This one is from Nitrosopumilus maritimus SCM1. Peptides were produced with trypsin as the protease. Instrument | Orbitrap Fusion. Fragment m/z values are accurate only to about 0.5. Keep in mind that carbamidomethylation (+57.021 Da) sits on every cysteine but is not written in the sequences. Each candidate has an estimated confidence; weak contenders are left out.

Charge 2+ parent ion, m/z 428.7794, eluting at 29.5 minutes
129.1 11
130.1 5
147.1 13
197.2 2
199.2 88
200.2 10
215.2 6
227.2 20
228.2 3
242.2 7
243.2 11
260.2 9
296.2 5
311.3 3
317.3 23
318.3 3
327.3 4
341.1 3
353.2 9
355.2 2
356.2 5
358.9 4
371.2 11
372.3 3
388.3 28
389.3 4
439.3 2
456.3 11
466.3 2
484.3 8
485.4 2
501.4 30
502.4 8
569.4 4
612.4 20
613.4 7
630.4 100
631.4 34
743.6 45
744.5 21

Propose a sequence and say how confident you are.
LLELAGLK
Posterior probability: 98%

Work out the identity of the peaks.
| m/z | ion |
|---|---|
| 630.4 | y6 |
| 199.2 | a2 |
| 743.6 | y7 |
| 631.4 | y6 isotope |
| 501.4 | y5 |
| 388.3 | y4 |
| 317.3 | y3 |
| 744.5 | y7 isotope |
| 227.2 | b2 |
| 612.4 | y6-H2O |
| 147.1 | y1 |
| 371.2 | y4-NH3 |
| 243.2 | y2-NH3 |
| 129.1 | y1-H2O |
| 260.2 | y2 |
| 502.4 | y5 isotope |
| 484.3 | y5-NH3 |
| 242.2 | y2-H2O |
| 356.2 | b3 |
| 389.3 | y4 isotope |
| 569.4 | a6 |
| 485.4 | y5-NH3 isotope |

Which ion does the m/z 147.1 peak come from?
m/z 147.1 is assigned as y1, that is, the last residue (K), charge 1+.

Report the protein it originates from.
Small ribosomal subunit protein uS5 (Nmar_0399, A9A596), residues 200 to 207.

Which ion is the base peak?
m/z 630.4 is identified as y6, representing the last 6 residues (ELAGLK), charge 1+.